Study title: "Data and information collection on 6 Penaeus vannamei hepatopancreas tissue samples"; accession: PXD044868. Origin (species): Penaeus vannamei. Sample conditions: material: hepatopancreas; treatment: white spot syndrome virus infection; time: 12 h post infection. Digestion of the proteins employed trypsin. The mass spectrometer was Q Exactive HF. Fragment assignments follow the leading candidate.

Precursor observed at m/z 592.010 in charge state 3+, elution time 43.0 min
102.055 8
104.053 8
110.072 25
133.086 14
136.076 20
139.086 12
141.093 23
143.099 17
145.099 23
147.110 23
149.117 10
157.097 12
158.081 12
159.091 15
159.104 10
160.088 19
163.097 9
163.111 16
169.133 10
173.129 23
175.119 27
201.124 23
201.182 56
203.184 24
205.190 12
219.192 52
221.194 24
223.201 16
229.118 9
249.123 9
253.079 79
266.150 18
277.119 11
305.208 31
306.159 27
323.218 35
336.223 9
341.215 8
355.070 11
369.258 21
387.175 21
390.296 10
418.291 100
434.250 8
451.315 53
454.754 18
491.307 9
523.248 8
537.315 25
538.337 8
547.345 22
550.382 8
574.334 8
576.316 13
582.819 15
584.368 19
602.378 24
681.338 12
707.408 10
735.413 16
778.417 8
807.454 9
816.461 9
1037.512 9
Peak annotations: 175.12 y1+, 306.16 y2+, 681.34 y5+, 1037.51 y8+, 369.26 b1++, 547.35 b4++, 538.34 b4-H2O++, 102.06 E immonium, 104.05 M immonium
Candidates: {"(+304.21)-K(+304.21)LQDVFEMR": "90%"}
PTMs: an iTRAQ 8-plex tag on the N-terminus and an iTRAQ 8-plex tag on K1; Chemical formula: C65[13C]14H132N20[15N]2O21S; Monoisotopic mass: 1773.0068 Da; Organism: Penaeus vannamei; Neutral mass: 1773.008 Da